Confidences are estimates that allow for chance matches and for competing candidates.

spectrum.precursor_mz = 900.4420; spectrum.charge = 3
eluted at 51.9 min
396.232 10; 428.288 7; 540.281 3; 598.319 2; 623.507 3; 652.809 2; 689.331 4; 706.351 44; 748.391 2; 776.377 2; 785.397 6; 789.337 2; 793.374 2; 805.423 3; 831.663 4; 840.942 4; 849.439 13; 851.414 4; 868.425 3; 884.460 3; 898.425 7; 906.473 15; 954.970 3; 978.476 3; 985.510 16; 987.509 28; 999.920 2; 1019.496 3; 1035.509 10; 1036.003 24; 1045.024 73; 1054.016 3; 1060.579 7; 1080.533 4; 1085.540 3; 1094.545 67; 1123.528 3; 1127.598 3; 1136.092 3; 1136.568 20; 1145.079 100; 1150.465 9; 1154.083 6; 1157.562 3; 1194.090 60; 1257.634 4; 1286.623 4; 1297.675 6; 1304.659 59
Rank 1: VNVTVDYIRPAS[Phospho]PATETVPAFSER
Confidence: 99%
Calculated mass: 2698.3004 Da | Precursor error: +1.4 ppm | Share of listed intensity explained: 78% | Bonds covered: 10 of 23 | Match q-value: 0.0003 | From protein: Staphylococcal nuclease domain-containing protein 1 (SND1, Q7KZF4) | Residues: 415-438 | Species: Homo sapiens | Observed mass: 2698.304 Da | Order taken from the database: V1-V3, T4-Y7, P10-S12, P13-A14, P19-R24
Peak labels: y6-NH3 at 689.331 | y6 at 706.351 | y7 at 805.423 | y16-H3PO4^2 at 849.439 | y16^2 at 898.425 | y8 at 906.473 | y17^2 at 954.970 | y18-H3PO4^2 at 987.509 | y9 at 1035.509 | y19-H3PO4^2 at 1045.024 | b9 at 1060.579 | y20-H3PO4^2 at 1094.545 | y10 at 1136.568 | y21-H3PO4^2 at 1145.079 | y21^2 at 1194.090 | y12-H2O at 1286.623 | b12-H3PO4 at 1297.675 | y12 at 1304.659

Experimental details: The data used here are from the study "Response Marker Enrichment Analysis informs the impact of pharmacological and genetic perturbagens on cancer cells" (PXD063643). Sample organism: Homo sapiens. Conditions of this sample: strain: MV4-11; material: acute myeloid leukaemia cell line cells; health: acute myeloid leukaemia; extract: phosphopeptide enrichment (TiO2). Peptides were generated by digestion with trypsin. Mass spectrometer used: Q Exactive.